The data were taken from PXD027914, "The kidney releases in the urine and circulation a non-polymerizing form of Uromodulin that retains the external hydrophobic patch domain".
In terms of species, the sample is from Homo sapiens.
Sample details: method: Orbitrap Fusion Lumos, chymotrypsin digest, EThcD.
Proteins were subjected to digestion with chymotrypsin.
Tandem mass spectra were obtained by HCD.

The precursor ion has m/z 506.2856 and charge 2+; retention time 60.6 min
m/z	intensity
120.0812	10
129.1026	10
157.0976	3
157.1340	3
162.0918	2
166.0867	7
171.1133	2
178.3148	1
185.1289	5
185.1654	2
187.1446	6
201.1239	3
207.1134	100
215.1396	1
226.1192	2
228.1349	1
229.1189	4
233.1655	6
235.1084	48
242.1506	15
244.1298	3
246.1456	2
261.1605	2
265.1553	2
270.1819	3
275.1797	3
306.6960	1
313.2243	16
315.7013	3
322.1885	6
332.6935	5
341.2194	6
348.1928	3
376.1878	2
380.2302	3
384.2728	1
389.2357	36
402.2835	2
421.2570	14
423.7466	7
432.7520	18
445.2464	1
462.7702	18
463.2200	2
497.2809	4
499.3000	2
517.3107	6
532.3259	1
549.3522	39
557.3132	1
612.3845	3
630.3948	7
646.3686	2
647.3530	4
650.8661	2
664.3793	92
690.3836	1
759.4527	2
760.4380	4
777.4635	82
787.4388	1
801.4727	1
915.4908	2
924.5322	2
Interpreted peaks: 166.0867 = y1 +F | 322.1885 = y2 +R | 421.2570 = y3 +V | 549.3522 = y4 +K | 275.1797 = y4^2 | 664.3793 = y5 +D | 332.6935 = y5^2 | 777.4635 = y6 +I | 389.2357 = y6^2 | 924.5322 = y7 +F | 462.7702 = y7^2 | 235.1084 = b2 +SF | 348.1928 = b3 +I | 463.2200 = b4 +D | 690.3836 = b6 +KV | 423.7466 = b7^2 +R | 532.3259 = y4-NH3 | 646.3686 = y5-H2O | 647.3530 = y5-NH3 | 759.4527 = y6-H2O | 760.4380 = y6-NH3 | 380.2302 = y6-H2O^2 | 207.1134 = a2 | 497.2809 = precursor-H2O^2 | 201.1239 = ID-CO internal | 229.1189 = ID internal | 233.1655 = FI-CO internal | 244.1298 = DK internal | 261.1605 = FI internal | 376.1878 = FID internal | 384.2728 = KVR internal | 499.3000 = DKVR internal | 120.0812 = imm(F)
Sequence: SFIDKVRF
Chance of being right: 99%
Modified residues: none | Explained intensity: 80% | Backbone bonds with an ion: 7 of 7 | Neutral mass: 1010.557 Da | Termini: one end was not made by the enzyme